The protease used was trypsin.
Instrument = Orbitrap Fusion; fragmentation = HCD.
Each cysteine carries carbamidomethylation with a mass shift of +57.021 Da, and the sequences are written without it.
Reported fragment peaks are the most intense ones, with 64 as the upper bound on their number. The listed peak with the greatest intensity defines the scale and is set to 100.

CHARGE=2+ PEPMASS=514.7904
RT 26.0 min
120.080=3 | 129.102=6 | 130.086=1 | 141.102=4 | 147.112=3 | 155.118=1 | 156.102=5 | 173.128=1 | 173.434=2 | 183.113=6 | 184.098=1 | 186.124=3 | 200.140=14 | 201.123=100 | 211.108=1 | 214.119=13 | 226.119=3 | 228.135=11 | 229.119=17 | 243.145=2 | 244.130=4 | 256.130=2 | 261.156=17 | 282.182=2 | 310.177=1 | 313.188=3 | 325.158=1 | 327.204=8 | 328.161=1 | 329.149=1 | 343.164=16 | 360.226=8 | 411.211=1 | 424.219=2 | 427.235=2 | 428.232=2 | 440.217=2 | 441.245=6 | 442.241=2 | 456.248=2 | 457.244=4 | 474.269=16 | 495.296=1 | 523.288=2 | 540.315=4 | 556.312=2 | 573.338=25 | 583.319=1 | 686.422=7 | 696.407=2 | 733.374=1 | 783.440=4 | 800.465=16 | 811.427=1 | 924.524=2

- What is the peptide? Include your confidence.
  DINIVNVNK
Estimated confidence: almost certain

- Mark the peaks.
  y1-H2O at 129.102; y1-NH3 at 130.086; y1 at 147.112; int VN-CO at 186.124; int IN-CO at 200.140; a2 at 201.123; b2-H2O at 211.108; int VN at 214.119; int IN at 228.135; b2 at 229.119; y2-H2O at 243.145; y2-NH3 at 244.130; y2 at 261.156; int VNV at 313.188; int NIV at 327.204; int NVN at 328.161; b3 at 343.164; y3 at 360.226; int NIVN at 441.245; b4 at 456.248; y4-NH3 at 457.244; y4 at 474.269; y5-NH3 at 556.312; y5 at 573.338; y6 at 686.422; y7-NH3 at 783.440; y7 at 800.465